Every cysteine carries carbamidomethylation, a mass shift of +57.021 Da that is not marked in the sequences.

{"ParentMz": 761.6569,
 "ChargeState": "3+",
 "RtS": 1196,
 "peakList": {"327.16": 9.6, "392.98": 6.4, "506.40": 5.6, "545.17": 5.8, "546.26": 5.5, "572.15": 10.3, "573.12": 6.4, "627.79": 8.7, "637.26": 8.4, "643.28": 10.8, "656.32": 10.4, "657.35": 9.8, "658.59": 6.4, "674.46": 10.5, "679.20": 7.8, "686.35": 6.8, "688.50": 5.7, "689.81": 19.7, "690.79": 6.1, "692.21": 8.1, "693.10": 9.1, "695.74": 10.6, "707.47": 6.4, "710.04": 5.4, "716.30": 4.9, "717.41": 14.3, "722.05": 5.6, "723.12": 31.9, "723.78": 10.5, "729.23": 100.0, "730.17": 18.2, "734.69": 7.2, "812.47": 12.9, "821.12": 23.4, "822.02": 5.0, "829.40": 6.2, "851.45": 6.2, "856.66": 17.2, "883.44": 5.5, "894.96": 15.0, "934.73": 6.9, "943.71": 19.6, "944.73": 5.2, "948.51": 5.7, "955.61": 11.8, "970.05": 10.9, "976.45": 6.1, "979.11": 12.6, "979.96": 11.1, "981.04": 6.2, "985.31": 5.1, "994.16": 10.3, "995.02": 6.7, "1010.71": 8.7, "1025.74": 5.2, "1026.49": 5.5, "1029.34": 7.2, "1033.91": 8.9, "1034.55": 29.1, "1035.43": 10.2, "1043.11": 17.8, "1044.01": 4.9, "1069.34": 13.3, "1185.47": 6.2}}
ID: VVQAPKEEEEDEQEAS[Phospho]EEK - 95%
Modified residues: phosphorylation on S16
Molecular formula: C90H144N23O44P
Error: +0.6 ppm
Bond coverage: 10 of 18
From protein: Protein Z-dependent protease inhibitor (SERPINA10, Q9UK55)
Species: Homo sapiens
Observed mass: 2281.949 Da
Fragment assignments:
327.16 b3
545.17 y5-H3PO4
572.15 y4
627.79 b11++
637.26 y10++
643.28 y5
692.21 b12++
695.74 y17+++
717.41 y12-H3PO4++
723.12 y18-H2O+++ or y18-NH3+++
729.23 p-H3PO4+++
821.12 b14++
856.66 b15++
894.96 y14++
943.71 y15++
955.61 b17-H3PO4++
970.05 y16-H2O++
979.11 y16++
994.16 y17-H3PO4++
1010.71 b9
1029.34 y8
1033.91 y17-H2O++
1043.11 y17++
1069.34 b18++

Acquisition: This sample is of Homo sapiens origin. Conditions of this sample: material: blood plasma, immunodepleted of 14 abundant proteins. Digestion protease: trypsin. Setup: LTQ Orbitrap Elite, CID. Fragment m/z values are accurate only to about 0.5.